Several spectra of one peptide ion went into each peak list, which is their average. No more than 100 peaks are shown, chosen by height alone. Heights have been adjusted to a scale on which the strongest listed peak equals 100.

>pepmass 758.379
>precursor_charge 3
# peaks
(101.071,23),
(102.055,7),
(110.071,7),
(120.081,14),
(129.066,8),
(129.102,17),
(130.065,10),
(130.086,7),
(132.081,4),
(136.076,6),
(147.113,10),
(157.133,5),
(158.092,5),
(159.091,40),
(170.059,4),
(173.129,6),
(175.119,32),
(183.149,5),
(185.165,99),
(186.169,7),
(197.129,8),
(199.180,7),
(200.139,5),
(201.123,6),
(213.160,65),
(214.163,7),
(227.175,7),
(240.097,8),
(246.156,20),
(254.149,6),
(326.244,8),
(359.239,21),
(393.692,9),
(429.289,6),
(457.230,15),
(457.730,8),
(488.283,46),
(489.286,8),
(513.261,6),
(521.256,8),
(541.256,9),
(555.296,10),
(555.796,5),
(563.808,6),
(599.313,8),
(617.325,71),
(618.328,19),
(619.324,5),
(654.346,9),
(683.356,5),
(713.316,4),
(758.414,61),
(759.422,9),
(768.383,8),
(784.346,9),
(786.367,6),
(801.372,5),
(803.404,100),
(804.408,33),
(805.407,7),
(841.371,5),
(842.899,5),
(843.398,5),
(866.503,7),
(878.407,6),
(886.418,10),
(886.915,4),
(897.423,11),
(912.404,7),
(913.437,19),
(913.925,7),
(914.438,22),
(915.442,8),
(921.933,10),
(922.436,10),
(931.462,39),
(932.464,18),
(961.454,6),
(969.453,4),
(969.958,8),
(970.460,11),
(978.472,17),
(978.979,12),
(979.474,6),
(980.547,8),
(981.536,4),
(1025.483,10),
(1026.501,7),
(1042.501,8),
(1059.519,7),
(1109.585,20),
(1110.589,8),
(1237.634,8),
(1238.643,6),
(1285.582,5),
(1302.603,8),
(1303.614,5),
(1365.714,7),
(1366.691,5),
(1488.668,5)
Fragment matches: y1+ (175.119), y2+ (246.156), y3+ (359.239), y4+ (488.283), y5+ (617.325), y6+ (803.404), y7+ (931.462), y8+ (1059.519), y10+ (1302.603), y12+ (1488.668), b2+ (213.160), b3+ (326.244), y1-NH3+ (158.092), y5-H2O+ (599.313), y6-NH3++ (393.692), y7-NH3+ (914.438), y7-H2O++ (457.230), y8-NH3+ (1042.501), y8-H2O++ (521.256), y10-NH3+ (1285.582), a2+ (185.165), int(SI-CO) (173.129), int(LI-CO) (199.180), int(SI) (201.123), int(LI) (227.175), imm. Q (101.071), imm. E (102.055), imm. W (159.091), a2+ M+1 (186.169), b2+ M+1 (214.163), y7-H2O++ M+1 (457.730), y4+ M+1 (489.286), y5+ M+1 (618.328), y5+ M+2 (619.324), y6+ M+1 (804.408), y6+ M+2 (805.407), y7-NH3+ M+1 (915.442), y7+ M+1 (932.464), y10+ M+1 (1303.614)
Sequence: VLIASIM[+57.0215]GENEQQWEELAR
Confidence: 90%
Other candidates: VLIASIMGE[+57.0215]NEQQWEELAR, probability 5%
Modified residues: carbamidomethylation on M7; Monoisotopic mass: 2272.1158 Da; Explained intensity: 61%; Residues whose order the peaks leave open: V1-L2, A4-M7, G8-E9, N10-E11

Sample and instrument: Source organism: Escherichia coli. Fragment ions were generated by HCD.